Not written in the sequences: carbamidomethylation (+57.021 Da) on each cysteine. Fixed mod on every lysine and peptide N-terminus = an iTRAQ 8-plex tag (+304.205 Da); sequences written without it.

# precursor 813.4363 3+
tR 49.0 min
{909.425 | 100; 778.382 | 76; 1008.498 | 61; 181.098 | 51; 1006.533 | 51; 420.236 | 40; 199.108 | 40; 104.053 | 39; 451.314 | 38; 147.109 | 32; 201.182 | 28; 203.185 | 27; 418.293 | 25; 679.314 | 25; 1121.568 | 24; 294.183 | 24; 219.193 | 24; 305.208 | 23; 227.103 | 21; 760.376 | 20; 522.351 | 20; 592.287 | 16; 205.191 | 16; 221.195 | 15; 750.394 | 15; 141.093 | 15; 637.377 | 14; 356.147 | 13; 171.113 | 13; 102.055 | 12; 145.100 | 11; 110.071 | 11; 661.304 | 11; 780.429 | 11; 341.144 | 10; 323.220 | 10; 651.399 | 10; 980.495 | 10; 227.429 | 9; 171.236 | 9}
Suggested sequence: N[Deamidated]GDSVMVLPTIPEEEAK 0.99
Mods: deamidation on N1 | Chemical formula: C92[13C]14H176N24[15N]2O36S | Monoisotopic mass: 2437.2872 Da | Mass error: -0.0 ppm | Matched intensity: 63% | Cleavages seen: 12 of 16 | Observed mass: 2437.287 Da | Residues whose order the peaks leave open: G2-D3, P9-I11, P12-E13
Peak labels: 102.06 imm. E | 104.05 imm. M | 171.11 internal PT-CO | 199.11 internal PT | 305.21 whole tag | 420.24 b1 | 451.31 y1 | 522.35 y2 | 592.29 b3 | 651.40 y3 | 661.30 b4-H2O | 679.31 b4 | 760.38 b5-H2O | 778.38 b5 | 780.43 y4 | 909.43 b6 | 980.50 a7 | 1006.53 y6 | 1008.50 b7 | 1121.57 b8

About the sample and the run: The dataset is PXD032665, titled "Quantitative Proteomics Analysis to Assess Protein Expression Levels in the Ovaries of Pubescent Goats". The sample under study is from Capra hircus. Recorded for this sample: strain: Anhui white goat; material: ovary; itraq mix: prepubertal and pubertal ovaries. The proteins underwent trypsin digestion. Data acquired on Q Exactive HF.